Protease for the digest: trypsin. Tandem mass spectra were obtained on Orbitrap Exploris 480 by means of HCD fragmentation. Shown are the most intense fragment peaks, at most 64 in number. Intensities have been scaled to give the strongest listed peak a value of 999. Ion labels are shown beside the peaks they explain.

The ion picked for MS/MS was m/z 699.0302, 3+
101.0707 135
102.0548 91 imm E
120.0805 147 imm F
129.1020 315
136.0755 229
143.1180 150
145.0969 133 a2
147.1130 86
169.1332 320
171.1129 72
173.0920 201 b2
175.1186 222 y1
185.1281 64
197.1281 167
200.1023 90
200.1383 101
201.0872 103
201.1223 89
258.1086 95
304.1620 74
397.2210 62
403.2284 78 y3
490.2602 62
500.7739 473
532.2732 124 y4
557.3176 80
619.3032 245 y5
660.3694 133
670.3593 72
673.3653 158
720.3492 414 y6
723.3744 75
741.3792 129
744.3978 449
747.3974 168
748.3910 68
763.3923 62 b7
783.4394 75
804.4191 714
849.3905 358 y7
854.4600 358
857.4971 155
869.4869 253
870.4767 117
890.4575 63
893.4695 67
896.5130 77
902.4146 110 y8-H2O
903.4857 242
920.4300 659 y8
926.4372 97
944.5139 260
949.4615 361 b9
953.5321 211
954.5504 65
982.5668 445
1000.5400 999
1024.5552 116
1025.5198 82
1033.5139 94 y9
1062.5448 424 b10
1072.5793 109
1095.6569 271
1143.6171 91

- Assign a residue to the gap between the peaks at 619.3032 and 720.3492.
  That is a gap of 101.0460, so it matches threonine (T) (residue mass 101.0477).

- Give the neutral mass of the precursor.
  It is 2094.069 Da, since (m/z − 1.00728) × 3 gives that value.

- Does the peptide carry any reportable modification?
  No, there is none to report.

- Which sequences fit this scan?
  TATFDKVADIIAETSEIDR - fairly confident
Another precursor seems to contribute: AKPWISSVLLPVGSGLEVSR (3+, m/z 699.07): b2 200.1383, y4 490.2602, y6 660.3694, y7 747.3974, y8 804.4191, b8 869.4869, y9 903.4857, b9 982.5668, y10 1000.5400, b10 1095.6569